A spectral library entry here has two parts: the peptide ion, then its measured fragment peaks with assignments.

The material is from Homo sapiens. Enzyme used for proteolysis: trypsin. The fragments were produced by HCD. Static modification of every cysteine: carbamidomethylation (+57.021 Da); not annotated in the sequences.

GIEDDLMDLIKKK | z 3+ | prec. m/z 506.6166
129.103 168 y1-H2O
130.087 48 y1-NH3
143.119 999 a2
147.114 81 y1
171.114 179 b2
181.062 28
199.073 35
201.125 43 DL-CO internal
207.103 14
217.083 16 ED-CO internal
227.068 59 ED-H2O internal
229.120 41 DL internal
231.062 21 DD internal
242.188 23 IK internal
245.078 23 ED internal
247.076 20 MD internal
257.199 110 y2-H2O
275.210 100 y2
315.241 17 y5²⁺
342.096 121 EDD-H2O internal
342.205 22 DLI internal
344.146 44 DDL internal
360.105 116 EDD internal
360.160 60 DLM internal
372.755 19 y6²⁺
385.297 23 y3-H2O
403.305 120 y3
427.185 63
429.270 24 y7-H2O²⁺
438.277 75 y7²⁺
445.195 23
445.252 14
455.181 99
464.960 16
473.187 25
473.247 22 LMDL internal
475.188 17 DDLM internal
485.814 28 y8-H2O²⁺
494.819 115 y8²⁺
516.391 59 y4
543.328 32 y9-H2O²⁺
552.333 148 y9²⁺
586.219 33
598.397 17
600.840 41 y10-H2O²⁺
601.334 39 y10-NH3²⁺
601.826 18
609.846 188 y10²⁺
629.476 90 y5
656.356 79
657.349 19
665.362 482 y11-H2O²⁺
674.367 520 y11²⁺
701.246 42
719.256 17
726.488 15 y6-H2O
729.435 22
744.503 178 y6
832.341 18
875.544 187 y7
988.625 35 y8
1103.662 28 y9
1201.633 26
1202.622 18
Est. probability: 99%

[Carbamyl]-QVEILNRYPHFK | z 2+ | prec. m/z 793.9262
110.072 283 H immonium
120.081 457 F immonium
129.066 170
129.103 541 y1-H2O
130.086 177 y1-NH3
136.076 554 Y immonium
144.077 218 a1
147.113 271 y1
171.113 58
172.072 999 b1
175.119 162
181.097 77
186.123 48
199.108 57
200.139 64
204.135 68
207.123 145 PH-CO internal
226.119 227
229.118 48 VE internal
235.121 231 PH internal
235.143 50
240.134 125
243.109 50
244.166 402
266.125 124
268.129 64
271.140 389 b2
277.119 65
285.133 67 HF internal
294.182 338 y2
333.179 49
355.163 53
383.158 183 b3-NH3
390.144 122
400.183 290 b3
431.243 68 y3
502.230 132
513.268 54 b4
528.293 230 y4
594.840 60
620.281 63
639.331 60
647.346 57 b10²⁺
708.897 50
764.408 52
767.347 207
772.423 55
785.414 58 p-NH3²⁺
785.915 165
801.449 65
879.469 70 b7-NH3
896.499 75 b7
947.454 64
961.502 153 y7
962.491 120
1042.534 66 b8-NH3
1059.551 181 b8
1074.592 164 y8
1150.555 114
1187.668 73 y9
1188.666 144
1316.724 155 y10
1317.715 176
1416.808 63
Est. probability: 99%